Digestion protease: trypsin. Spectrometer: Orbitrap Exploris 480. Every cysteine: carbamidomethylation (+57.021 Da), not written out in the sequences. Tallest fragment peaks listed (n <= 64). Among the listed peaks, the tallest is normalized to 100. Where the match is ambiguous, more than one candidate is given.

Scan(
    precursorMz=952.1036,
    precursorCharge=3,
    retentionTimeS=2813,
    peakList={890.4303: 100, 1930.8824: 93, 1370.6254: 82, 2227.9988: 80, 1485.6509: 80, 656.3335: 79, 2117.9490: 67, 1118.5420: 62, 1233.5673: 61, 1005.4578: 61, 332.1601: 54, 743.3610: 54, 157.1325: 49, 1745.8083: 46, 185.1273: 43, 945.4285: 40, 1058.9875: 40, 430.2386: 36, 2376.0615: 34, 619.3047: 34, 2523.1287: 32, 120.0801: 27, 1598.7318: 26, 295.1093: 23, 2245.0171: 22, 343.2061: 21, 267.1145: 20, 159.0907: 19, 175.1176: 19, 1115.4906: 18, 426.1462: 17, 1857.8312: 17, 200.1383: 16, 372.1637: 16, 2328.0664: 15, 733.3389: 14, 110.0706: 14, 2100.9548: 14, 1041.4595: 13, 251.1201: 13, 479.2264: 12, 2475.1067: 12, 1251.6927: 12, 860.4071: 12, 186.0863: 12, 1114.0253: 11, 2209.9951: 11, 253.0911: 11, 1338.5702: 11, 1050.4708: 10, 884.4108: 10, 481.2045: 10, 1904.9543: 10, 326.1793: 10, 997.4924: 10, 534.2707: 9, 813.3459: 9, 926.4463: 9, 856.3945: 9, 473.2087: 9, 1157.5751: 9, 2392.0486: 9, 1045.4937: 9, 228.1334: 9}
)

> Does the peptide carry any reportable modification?
Yes - oxidation on M3.

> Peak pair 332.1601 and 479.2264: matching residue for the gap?
Difference 147.0663, in line with phenylalanine (F) (residue mass 147.0684).

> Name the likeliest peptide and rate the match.
ALM(+15.99)FMQWGQFIDHDLDFSPESPAR (confidence 0.99)

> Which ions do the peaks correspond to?
imm(H) at 110.0706; imm(F) at 120.0801; a2+ at 157.1325; imm(W) at 159.0907; y1+ at 175.1176; b2+ at 185.1273; internal GQ at 186.0863; internal DH at 253.0911; internal M(+15.99)F-CO at 267.1145; internal M(+15.99)F at 295.1093; y3-NH3+ at 326.1793; b3+ at 332.1601; y3+ at 343.2061; internal QWG at 372.1637; internal M(+15.99)FM at 426.1462; y4+ at 430.2386; b4+ at 479.2264; internal IDHD at 481.2045; y6+ at 656.3335; y7+ at 743.3610; b7-CH4SO+ at 860.4071; y8+ at 890.4303; y9+ at 1005.4578; y18-NH3++ at 1050.4708; y18++ at 1058.9875; y10+ at 1118.5420; y11+ at 1233.5673; y12+ at 1370.6254; y13+ at 1485.6509; y14+ at 1598.7318; y15+ at 1745.8083; y17+ at 1930.8824; y19-NH3+ at 2227.9988; y19+ at 2245.0171; y20+ at 2376.0615; y21+ at 2523.1287

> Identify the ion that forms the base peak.
m/z 890.4303 is identified as y8+, representing the last 8 residues (FSPESPAR), charge 1+.

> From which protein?
Eosinophil peroxidase (Epx, P49290), residues 222 to 245.

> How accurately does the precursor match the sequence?
Using the theoretical m/z of 952.1036, one obtains an error of 0.0 ppm.

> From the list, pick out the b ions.
b2, b3 and b4.